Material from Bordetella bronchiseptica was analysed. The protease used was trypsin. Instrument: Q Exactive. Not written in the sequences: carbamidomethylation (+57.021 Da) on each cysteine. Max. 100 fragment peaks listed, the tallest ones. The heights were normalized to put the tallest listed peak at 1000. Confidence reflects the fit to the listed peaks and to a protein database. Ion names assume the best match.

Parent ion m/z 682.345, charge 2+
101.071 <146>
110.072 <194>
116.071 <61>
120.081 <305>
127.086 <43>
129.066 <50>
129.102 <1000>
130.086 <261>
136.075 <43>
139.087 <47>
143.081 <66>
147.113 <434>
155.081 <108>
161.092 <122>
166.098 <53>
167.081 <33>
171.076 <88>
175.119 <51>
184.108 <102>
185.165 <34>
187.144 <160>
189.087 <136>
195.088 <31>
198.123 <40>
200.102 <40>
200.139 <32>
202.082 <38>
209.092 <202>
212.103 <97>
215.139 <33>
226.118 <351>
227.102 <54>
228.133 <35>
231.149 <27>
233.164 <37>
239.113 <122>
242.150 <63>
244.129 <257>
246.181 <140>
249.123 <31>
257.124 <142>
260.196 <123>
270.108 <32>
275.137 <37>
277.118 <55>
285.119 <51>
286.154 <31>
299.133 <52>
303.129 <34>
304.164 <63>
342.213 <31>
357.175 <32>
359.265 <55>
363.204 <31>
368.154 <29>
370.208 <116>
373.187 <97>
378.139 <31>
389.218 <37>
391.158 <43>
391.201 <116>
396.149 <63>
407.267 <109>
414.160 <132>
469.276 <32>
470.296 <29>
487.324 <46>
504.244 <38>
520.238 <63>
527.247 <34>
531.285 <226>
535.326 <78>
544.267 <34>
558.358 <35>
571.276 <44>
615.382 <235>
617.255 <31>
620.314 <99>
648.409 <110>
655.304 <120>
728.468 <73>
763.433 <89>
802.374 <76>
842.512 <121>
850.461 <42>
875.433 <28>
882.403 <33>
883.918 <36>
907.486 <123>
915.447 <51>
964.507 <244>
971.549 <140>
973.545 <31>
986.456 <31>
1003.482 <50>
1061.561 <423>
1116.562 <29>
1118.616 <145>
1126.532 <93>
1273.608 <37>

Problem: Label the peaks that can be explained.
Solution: y1 +K 147.113 | y2 +L 260.196 | y3 +F 407.267 | y4 +Q 535.326 | y5 +L 648.409 | y6 +D 763.433 | y7 +S 850.461 | y8 +G 907.486 | y9 +G 964.507 | y10 +P 1061.561 | y10^2 531.285 | b2 +TS 189.087 | b3 +N 303.129 | y1-H2O 129.102 | y1-NH3 130.086 | b2-H2O 171.076 | b3-H2O 285.119 | a2 161.092 | a3 275.137 | internal-GGS 202.082 | internal-PGG 212.103 | internal-SNP 299.133 | internal-DLQ 357.175 | internal-LQF 389.218 | internal-PGGSD 414.160 | internal-DLQF 504.244 | internal-PGGSDL 527.247 | imm(Q) 101.071 | imm(F) 120.081

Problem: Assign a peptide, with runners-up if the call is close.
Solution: TSNPGGSDLQFLK
Match probability: 0.99
Looks chimeric with: DKFENIGAQLVK (2+, m/z 681.37): b2 244.129 | y2 246.181 | y3 359.265 | y4 487.324 | b4 520.238 | y5 558.358 | y6 615.382 | y7 728.468 | y8 842.512 | y9 971.549 | b9 1003.482 | b10 1116.562 | y10 1118.616